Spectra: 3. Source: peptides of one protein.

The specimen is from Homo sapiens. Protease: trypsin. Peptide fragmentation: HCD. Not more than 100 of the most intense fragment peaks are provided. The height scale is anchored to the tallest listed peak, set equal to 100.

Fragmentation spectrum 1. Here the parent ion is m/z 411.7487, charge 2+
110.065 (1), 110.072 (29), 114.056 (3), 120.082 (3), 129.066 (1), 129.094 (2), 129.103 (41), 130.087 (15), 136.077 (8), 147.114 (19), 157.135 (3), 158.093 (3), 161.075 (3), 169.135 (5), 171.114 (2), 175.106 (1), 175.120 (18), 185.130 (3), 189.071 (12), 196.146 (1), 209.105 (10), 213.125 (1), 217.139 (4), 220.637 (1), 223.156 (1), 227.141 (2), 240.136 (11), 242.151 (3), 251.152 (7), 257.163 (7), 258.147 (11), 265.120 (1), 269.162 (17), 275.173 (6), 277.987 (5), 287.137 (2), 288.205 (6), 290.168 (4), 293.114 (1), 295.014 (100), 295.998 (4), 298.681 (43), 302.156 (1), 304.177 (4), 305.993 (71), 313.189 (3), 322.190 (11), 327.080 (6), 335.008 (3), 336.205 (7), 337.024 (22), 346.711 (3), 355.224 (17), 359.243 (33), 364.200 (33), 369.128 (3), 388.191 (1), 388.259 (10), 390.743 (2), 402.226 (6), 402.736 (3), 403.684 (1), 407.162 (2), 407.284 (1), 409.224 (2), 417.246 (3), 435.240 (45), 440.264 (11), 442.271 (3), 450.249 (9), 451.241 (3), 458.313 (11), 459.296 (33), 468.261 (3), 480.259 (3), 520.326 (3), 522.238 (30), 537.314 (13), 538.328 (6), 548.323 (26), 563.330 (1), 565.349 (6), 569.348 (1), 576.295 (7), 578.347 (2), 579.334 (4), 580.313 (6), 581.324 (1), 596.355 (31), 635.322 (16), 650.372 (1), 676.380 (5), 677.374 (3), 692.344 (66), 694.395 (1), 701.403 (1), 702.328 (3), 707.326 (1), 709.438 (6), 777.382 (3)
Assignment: [+42.0106]-ALHALQK 99%
Labelled peaks:
147.114: y1
275.173: y2
388.259: y3
459.296: y4
596.355: y5
298.681: y5(2+)
709.438: y6
355.224: y6(2+)
114.056: b1
227.141: b2
364.200: b3
435.240: b4
548.323: b5
676.380: b6
129.103: y1-H2O
130.087: y1-NH3
257.163: y2-H2O
258.147: y2-NH3
442.271: y4-NH3
579.334: y5-NH3
290.168: y5-NH3(2+)
346.711: y6-NH3(2+)
336.205: a3
520.326: a5
313.189: internal ALQ
322.190: internal LHA
450.249: internal HALQ
110.072: imm. H

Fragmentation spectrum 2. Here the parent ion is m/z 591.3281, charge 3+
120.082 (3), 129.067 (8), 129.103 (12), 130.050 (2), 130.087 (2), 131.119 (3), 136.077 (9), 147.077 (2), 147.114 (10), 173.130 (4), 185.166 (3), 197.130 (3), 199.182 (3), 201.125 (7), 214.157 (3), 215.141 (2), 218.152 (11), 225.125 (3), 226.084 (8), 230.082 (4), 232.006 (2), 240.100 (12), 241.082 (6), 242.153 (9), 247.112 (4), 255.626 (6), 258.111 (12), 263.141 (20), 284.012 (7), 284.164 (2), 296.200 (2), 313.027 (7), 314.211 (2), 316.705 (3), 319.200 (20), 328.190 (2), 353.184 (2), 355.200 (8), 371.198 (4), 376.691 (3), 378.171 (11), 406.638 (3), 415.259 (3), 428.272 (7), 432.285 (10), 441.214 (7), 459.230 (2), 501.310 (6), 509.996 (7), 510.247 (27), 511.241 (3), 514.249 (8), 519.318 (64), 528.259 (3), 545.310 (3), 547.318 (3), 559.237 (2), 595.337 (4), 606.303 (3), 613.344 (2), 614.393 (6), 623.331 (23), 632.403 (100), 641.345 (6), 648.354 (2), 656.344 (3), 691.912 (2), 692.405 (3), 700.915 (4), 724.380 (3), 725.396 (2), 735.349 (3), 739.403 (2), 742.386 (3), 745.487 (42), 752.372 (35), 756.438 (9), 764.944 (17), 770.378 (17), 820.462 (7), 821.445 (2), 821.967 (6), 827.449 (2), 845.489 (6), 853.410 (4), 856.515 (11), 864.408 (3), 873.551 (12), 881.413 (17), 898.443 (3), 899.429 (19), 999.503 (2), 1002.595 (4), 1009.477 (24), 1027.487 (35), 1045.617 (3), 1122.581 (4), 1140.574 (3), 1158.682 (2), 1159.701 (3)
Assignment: ENQRLQ[+0.9840]EQILSLTAK 99%
Labelled peaks:
147.114: y1
218.152: y2
319.200: y3
432.285: y4
519.318: y5
632.403: y6
316.705: y6(2+)
745.487: y7
873.551: y8
1002.595: y9
700.915: y12(2+)
764.944: y13(2+)
821.967: y14(2+)
528.259: b4
641.345: b5
770.378: b6
899.429: b7
1027.487: b8
514.249: b8(2+)
1140.574: b9
129.103: y1-H2O
130.087: y1-NH3
201.125: y2-NH3
415.259: y4-NH3
501.310: y5-H2O
614.393: y6-H2O
856.515: y8-NH3
428.272: y8-H2O(2+)
691.912: y12-H2O(2+)
692.405: y12-NH3(2+)
756.438: y13-NH3(2+)
226.084: b2-H2O
510.247: b4-H2O
255.626: b4-H2O(2+)
623.331: b5-H2O
752.372: b6-H2O
376.691: b6-H2O(2+)
881.413: b7-H2O
441.214: b7-H2O(2+)
1009.477: b8-H2O
613.344: a5
742.386: a6
197.130: internal LT-H2O
214.157: internal QI-CO
215.141: internal LT
240.100: internal EQ-H2O
242.153: internal QI
258.111: internal EQ
296.200: internal ILS-H2O
314.211: internal ILS
353.184: internal EQI-H2O
371.198: internal EQI

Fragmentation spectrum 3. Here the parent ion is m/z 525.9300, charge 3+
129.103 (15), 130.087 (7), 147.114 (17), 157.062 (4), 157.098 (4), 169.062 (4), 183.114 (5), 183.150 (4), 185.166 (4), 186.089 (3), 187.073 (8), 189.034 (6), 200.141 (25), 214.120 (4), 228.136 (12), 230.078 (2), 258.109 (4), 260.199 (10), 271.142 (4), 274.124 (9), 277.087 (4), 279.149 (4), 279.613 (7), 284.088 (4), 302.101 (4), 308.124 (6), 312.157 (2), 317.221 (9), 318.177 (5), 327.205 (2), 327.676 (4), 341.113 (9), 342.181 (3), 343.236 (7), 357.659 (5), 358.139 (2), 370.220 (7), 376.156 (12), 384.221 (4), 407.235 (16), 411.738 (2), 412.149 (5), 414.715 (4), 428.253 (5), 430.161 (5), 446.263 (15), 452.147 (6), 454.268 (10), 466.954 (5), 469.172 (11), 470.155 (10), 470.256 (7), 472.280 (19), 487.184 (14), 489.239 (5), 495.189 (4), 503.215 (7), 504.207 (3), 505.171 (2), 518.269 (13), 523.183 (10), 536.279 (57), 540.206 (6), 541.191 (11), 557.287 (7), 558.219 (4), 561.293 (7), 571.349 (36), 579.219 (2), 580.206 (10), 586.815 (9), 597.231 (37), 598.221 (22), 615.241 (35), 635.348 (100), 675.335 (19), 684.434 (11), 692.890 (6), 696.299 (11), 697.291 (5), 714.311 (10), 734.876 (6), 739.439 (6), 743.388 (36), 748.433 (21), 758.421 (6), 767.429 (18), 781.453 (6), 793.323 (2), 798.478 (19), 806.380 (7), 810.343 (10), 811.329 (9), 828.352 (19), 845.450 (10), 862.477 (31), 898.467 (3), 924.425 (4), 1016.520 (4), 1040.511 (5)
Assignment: QGDGEAGVNIVEM[+15.9949]LK 99%
Labelled peaks:
147.114: y1
260.199: y2
407.235: y3
536.279: y4
635.348: y5
318.177: y5(2+)
748.433: y6
862.477: y7
186.089: b2
358.139: b4
487.184: b5
558.219: b6
615.241: b7
714.311: b8
828.352: b9
1040.511: b11
129.103: y1-H2O
130.087: y1-NH3
343.236: y3-CH4SO
472.280: y4-CH4SO
518.269: y4-H2O
571.349: y5-CH4SO
684.434: y6-CH4SO
798.478: y7-CH4SO
845.450: y7-NH3
169.062: b2-NH3
284.088: b3-NH3
341.113: b4-NH3
469.172: b5-H2O
470.155: b5-NH3
540.206: b6-H2O
541.191: b6-NH3
597.231: b7-H2O
696.299: b8-H2O
697.291: b8-NH3
810.343: b9-H2O
811.329: b9-NH3
157.098: internal GV
187.073: internal GE
200.141: internal NI-CO
214.120: internal VN
228.136: internal NI
230.078: internal GDG
258.109: internal GEA
271.142: internal GVN
277.087: internal EM[+15.9949]
302.101: internal DGE
327.205: internal VNI
342.181: internal AGVN
376.156: internal VEM[+15.9949]
489.239: internal IVEM[+15.9949]

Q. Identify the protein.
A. Protein AF-17 (MLLT6, P55198).

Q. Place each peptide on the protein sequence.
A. QGDGEAGVNIVEMLK (710-724), ALHALQK (725-731), ENQRLQEQILSLTAK (732-746).

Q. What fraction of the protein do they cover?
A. Coverage by residue: 37 of 1093 (3%).